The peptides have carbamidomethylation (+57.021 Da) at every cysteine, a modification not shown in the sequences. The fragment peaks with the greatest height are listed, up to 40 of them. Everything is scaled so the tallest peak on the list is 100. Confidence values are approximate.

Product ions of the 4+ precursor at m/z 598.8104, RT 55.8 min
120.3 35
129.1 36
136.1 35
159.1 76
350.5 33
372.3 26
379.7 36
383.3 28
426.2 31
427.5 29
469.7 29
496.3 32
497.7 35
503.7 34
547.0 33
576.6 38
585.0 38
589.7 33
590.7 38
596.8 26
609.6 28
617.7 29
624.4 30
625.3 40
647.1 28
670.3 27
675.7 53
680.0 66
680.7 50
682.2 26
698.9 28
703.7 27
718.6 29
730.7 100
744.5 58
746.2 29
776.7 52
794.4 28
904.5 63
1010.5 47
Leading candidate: IM[Oxidation]VHQPSGGFQGQATDILIHAR (high)
Chemical formula: C104H166N32O31S; Intensity explained: 13%; Cleavages seen: 5 of 21; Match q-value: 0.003; From protein: ATP-dependent Clp protease proteolytic subunit (clpP, A9W5F5); Position in protein: 129-150; Precursor neutral mass: 2391.212 Da
Marked peaks: {"imm(F)": 120.3, "y3": 383.3, "y8^2": 469.7, "y4": 496.3, "y5": 609.6, "b5": 625.3}

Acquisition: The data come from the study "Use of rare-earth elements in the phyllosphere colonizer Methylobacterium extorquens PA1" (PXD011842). Taxonomy: Methylorubrum extorquens PA1. Recorded for this sample: strain: PA1; material: bacterial cells. Enzyme used for proteolysis: trypsin. These are HCD spectra acquired on Orbitrap Fusion. The fragment scans are low resolution (about ±0.5 m/z).